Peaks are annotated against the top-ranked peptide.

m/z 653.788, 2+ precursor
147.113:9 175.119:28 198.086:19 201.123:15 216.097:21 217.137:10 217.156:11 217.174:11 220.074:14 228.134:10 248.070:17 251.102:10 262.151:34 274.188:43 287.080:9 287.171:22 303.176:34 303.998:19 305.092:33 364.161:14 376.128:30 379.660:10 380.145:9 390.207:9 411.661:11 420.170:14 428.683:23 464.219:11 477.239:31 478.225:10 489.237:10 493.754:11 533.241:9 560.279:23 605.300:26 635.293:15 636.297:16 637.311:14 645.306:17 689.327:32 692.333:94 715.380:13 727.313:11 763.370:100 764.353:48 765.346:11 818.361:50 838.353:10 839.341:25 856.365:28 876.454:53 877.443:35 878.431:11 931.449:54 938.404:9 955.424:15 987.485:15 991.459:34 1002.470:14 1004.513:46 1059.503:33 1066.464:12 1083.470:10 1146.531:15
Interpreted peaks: {"y9": 931.45, "y8": 818.36, "y3": 303.18, "b3": 305.09, "y11": 1059.50, "y7": 689.33, "b4": 376.13, "y1": 175.12, "y6": 560.28, "int. SGA": 216.10, "int. SGA-18": 198.09, "b2": 248.07, "y12": 1146.53, "y10": 1002.47, "a2": 220.07, "y5": 489.24, "b3-18": 287.08}
Leading candidate: C(cam)SGALEEAADGAR (0.99)
Share of listed intensity explained: 30%
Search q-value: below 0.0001
Neutral mass: 1305.561 Da

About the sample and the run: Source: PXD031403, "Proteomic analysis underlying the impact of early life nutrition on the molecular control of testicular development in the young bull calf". Organism: Bos taurus. Sample details: material: testes parenchyma. Cleavage enzyme: trypsin. These are HCD spectra acquired on Q Exactive.